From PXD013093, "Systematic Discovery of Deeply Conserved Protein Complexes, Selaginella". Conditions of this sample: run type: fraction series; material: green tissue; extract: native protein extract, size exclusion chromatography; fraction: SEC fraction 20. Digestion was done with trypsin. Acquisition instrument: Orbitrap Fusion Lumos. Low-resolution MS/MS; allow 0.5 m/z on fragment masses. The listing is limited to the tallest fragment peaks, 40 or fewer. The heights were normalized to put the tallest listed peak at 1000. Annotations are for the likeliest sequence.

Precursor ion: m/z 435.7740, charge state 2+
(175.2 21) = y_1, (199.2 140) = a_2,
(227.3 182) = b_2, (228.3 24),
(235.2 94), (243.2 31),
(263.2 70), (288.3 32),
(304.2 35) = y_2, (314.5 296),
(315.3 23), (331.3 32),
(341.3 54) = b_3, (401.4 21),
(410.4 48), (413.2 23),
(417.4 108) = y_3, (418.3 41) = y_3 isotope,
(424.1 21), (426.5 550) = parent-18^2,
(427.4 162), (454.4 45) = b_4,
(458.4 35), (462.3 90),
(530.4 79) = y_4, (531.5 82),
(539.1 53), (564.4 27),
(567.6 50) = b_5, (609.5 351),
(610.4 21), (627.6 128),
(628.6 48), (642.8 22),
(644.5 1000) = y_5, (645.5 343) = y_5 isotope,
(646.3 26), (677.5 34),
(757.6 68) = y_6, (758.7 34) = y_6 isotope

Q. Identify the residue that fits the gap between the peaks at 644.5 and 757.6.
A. The gap is 113.1, which matches leucine or isoleucine (L/I), residue mass 113.1.

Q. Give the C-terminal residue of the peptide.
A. Arginine, written R.

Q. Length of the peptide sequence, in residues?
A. 7 amino acid residues.

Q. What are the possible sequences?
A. ILNLLER
Probability correct: 0.98

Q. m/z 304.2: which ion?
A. m/z 304.2 = y_2; the last 2 residues (ER), charge 1+.

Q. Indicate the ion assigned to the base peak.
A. The annotation at m/z 644.5 is y_5, which stands for the last 5 residues (NLLER), charge 1+.